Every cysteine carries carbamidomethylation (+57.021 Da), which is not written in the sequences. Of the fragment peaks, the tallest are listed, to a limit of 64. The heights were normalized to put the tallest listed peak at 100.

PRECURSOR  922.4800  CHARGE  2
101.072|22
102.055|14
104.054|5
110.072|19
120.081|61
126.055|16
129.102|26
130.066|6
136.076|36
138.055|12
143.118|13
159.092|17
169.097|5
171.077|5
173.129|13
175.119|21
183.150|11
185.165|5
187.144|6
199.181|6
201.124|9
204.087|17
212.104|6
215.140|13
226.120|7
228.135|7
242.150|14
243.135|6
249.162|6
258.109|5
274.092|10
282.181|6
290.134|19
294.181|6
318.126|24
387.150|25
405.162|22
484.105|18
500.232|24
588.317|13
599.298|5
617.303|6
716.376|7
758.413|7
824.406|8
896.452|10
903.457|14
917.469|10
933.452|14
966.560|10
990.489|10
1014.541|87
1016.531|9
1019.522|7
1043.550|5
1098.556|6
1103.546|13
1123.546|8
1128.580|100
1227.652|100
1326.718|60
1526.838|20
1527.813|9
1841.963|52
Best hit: MWSIVVNPLTDWINR 99%
Elemental formula: C85H130N22O22S | Calculated monoisotopic mass: 1842.9451 Da | Mass error: +0.2 ppm | Explained intensity: 54% | Cleavages seen: 9 of 14 | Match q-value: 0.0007 | Protein: Telomere-associated protein RIF1 (RIF1, E1C2U2) | Position in protein: 650-664 | Species: Gallus gallus | Neutral mass: 1842.945 Da | Residues the ladder does not order: M1-W2, L9-D11, W12-N14
Ion assignments:
- y1, 175.119
- y4, 588.317
- y7, 917.469
- y8, 1014.541
- y9, 1128.580
- y10, 1227.652
- y11, 1326.718
- y13, 1526.838
- b2, 318.126
- b3, 405.162
- b5, 617.303
- b6, 716.376
- b3-18, 387.150
- b4-18, 500.232
- b5-18, 599.298
- a2, 290.134
- internal-SI-28, 173.129
- internal-LT-28, 187.144
- internal-SI, 201.124
- internal-NP, 212.104
- internal-LT, 215.140
- internal-IN, 228.135
- M immonium, 104.054
- W immonium, 159.092

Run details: Sample species: Gallus gallus. Sample conditions: material: mitotic chromosome scaffold; silac mix: SMC2 on versus SMC2 off. The protease used was trypsin. For these measurements the instrument was LTQ Orbitrap Velos.